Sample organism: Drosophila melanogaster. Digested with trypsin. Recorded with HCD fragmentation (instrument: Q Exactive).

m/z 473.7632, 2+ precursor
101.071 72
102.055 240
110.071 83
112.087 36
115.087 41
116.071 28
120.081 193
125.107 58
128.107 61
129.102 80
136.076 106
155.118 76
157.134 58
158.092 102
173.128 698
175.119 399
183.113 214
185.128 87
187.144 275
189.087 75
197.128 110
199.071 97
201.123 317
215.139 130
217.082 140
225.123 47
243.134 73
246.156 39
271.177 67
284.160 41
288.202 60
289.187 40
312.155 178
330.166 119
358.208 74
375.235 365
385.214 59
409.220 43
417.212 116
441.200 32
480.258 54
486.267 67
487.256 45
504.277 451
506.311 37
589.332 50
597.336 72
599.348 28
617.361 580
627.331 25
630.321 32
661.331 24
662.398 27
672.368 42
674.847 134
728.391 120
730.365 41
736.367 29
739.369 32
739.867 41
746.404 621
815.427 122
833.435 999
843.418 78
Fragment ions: Imm-E = 102.055; Imm-R-NH3 = 112.087; y1-NH3 = 158.092; a2 = 173.128; y1 = 175.119; b2-H2O = 183.113; SE-CO internal = 189.087; SE-H2O internal = 199.071; b2 = 201.123; EL-CO internal = 215.139; SE internal = 217.082; EL-H2O internal = 225.123; EL internal = 243.134; y2-NH3 = 271.177; y2 = 288.202; b3-H2O = 312.155; b3 = 330.166; y3-NH3 = 358.208; y3 = 375.235; y4-H2O = 486.267; y4 = 504.277; y5-H2O = 599.348; y5 = 617.361; y6-H2O = 728.391; y6 = 746.404; y7-H2O = 815.427; y7 = 833.435
Rank 1: LSELESLR (confidence 0.99)
Matched intensity: 72% | Bond coverage: 7 of 7 | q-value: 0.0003 | Protein match: DNA topoisomerase 2 (Top2, P15348) | Protein positions: 1150-1157 | Organism: Drosophila melanogaster | Observed mass: 945.512 Da